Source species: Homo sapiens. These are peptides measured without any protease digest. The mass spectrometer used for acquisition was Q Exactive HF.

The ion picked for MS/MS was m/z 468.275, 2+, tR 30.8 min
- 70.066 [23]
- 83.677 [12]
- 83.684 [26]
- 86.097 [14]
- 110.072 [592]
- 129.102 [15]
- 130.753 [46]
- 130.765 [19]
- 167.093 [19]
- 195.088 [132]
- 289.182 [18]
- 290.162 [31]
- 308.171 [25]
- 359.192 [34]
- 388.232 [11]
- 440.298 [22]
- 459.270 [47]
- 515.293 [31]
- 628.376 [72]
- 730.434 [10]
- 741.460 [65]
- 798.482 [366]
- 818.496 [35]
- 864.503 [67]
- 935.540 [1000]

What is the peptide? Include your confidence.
{"HGLLRPTAA": "very high"}

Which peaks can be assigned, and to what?
  359.192 y(4)+
  515.293 y(5)+
  628.376 y(6)+
  741.460 y(7)+
  798.482 y(8)+
  195.088 b(2)+
  308.171 b(3)+
  289.182 b(5)++
  388.232 b(7)++
  290.162 b(3)-H2O+
  167.093 a(2)+
  459.270 precursor-H2O++
  935.540 precursor+
  440.298 int GLLR
  70.066 imm P
  86.097 imm L/I
  110.072 imm H